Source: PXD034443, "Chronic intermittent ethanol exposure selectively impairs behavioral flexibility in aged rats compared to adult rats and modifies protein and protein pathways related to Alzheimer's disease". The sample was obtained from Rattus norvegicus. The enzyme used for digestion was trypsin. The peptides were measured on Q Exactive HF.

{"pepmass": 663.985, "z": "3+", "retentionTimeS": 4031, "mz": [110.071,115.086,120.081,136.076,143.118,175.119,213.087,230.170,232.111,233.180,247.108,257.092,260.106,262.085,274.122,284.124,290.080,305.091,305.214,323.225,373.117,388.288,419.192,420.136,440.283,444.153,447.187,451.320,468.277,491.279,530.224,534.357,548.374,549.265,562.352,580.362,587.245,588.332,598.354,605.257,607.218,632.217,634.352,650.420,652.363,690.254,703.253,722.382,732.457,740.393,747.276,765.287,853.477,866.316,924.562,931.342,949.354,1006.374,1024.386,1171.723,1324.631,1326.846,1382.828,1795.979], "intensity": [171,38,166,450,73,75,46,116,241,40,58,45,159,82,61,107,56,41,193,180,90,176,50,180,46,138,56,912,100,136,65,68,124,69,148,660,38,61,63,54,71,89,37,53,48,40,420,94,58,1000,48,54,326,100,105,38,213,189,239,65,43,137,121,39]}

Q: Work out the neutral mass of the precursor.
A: 1988.933 Da [(m/z − 1.00728) × 3].

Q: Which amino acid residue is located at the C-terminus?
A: Residue: lysine (K).

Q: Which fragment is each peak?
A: 451.320 = y1 +K[TMTpro], 580.362 = y2 +E, 740.393 = y3 +C[Carbamidomethyl], 853.477 = y4 +L, 260.106 = b2 +C[Carbamidomethyl]V, 420.136 = b3 +C[Carbamidomethyl], 632.217 = b5 +PD, 703.253 = b6 +A, 866.316 = b7 +Y, 1024.386 = b9 +TG, 562.352 = y2-H2O, 722.382 = y3-H2O, 949.354 = b8-H2O, 1006.374 = b9-H2O, 232.111 = a2, 213.087 = internal-PD, 262.085 = internal-C[Carbamidomethyl]E-CO, 274.122 = internal-LC[Carbamidomethyl], 284.124 = internal-PDA, 290.080 = internal-C[Carbamidomethyl]E, 373.117 = internal-C[Carbamidomethyl]PD, 444.153 = internal-C[Carbamidomethyl]PDA, 447.187 = internal-PDAY, 605.257 = internal-PDAYTG, 136.076 = immonium Y, 305.214 = cleaved tag

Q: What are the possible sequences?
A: C[Carbamidomethyl]VC[Carbamidomethyl]PDAYTGILC[Carbamidomethyl]EK[TMTpro]
Estimated probability: 99%

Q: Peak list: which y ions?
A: y1, y2, y3 and y4.

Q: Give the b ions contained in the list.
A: b2, b3, b5, b6, b7 and b9.